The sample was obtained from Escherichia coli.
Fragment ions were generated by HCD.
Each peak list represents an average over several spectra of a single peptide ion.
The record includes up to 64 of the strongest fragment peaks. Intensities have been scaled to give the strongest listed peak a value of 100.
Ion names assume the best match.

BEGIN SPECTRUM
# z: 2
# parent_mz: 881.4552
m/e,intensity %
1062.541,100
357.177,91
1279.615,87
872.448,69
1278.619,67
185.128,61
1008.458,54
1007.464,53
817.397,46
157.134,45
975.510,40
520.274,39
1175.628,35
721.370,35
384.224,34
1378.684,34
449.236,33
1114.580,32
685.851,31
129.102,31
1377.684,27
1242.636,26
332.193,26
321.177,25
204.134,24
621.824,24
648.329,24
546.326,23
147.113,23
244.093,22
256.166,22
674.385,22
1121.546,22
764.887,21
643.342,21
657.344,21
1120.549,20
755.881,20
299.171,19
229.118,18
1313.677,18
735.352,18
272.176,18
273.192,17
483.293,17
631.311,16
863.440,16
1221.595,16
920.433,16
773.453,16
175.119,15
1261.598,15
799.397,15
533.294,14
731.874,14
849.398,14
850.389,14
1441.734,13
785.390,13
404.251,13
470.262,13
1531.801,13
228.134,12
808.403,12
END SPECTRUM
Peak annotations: 147.113: y1+, 321.177: y3+, 449.236: y5+, 520.274: y6+, 648.329: y7+, 785.390: y8+, 731.874: y14++, 1114.580: b9+, 1242.636: b10+, 621.824: b10++, 1313.677: b11+, 657.344: b11++, 685.851: b12++, 1441.734: b13+, 721.370: b13++, 764.887: b14++, 808.403: b15++, 129.102: y1-H2O+, 631.311: y7-NH3+, 755.881: b14-H2O++, 799.397: b15-H2O++, 272.176: a2+
Best match: WLSLRSFSHQAGASSK 99%
PTMs: none
Elemental formula: C78H120N24O23
Intensity explained: 28%
Bond coverage: 9 of 15
Protein: Small ribosomal subunit protein uS7 (rpsG, P02359)
Protein's organism: Escherichia coli